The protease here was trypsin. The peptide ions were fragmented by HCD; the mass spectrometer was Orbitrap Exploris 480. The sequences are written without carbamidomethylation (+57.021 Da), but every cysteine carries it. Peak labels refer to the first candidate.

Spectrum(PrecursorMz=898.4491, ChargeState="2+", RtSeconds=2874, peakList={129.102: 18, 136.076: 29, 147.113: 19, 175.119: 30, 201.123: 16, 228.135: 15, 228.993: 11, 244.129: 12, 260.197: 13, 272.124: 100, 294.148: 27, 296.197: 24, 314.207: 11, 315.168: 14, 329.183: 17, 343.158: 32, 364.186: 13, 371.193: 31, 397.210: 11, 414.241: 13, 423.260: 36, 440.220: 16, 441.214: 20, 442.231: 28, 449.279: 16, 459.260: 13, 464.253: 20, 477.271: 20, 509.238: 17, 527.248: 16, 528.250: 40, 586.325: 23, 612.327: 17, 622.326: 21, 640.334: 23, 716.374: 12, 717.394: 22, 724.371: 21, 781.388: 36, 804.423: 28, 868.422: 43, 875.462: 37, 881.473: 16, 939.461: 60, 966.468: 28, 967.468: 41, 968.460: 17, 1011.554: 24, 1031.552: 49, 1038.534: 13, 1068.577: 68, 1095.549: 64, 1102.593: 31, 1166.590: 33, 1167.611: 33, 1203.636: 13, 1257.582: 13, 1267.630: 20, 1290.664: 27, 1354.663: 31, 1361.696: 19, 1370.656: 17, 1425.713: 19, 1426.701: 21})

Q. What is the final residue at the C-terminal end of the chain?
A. The residue is lysine (K).

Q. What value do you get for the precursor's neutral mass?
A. Subtract 1.00728 from the m/z and multiply the result by 2: 1794.884 Da.

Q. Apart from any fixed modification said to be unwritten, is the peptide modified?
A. Yes; oxidation on M18.

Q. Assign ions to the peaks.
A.
mz,ion
272.12,b3+
1095.55,y11+
939.46,y9+
1031.55,y11-CH4SO+
868.42,y8+
528.25,y4+
875.46,y9-CH4SO+
781.39,y7+
1166.59,y12+
371.19,b4+
1102.59,y12-CH4SO+
1354.66,y14+
804.42,y8-CH4SO+
442.23,b5+
1290.66,y14-CH4SO+
294.15,y2+
717.39,y7-CH4SO+
724.37,y6+
464.25,y4-CH4SO+
441.21,y3+
1267.63,y13+
1425.71,y15+
147.11,y1+
129.10,y1-H2O+
329.18,internal-TAGV
228.14,internal-AGV
315.17,internal-GVAS
1038.53,y10+
1203.64,y13-CH4SO+
244.13,a3+

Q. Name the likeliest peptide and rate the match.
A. GDVVASTAGVASGPVSFM(ox)K [99%]

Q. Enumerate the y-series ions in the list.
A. y1, y2, y3, y4, y6, y7, y8, y9, y10, y11, y12, y13, y14 and y15.

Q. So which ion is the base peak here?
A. Ion b3+ is the peak at m/z 272.124: the first 3 residues (GDV), charge 1+.

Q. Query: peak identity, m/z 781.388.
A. At m/z 781.388: y7+, corresponding to the last 7 residues (GPVSFMK), charge 1+.

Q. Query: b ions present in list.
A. b3, b4 and b5.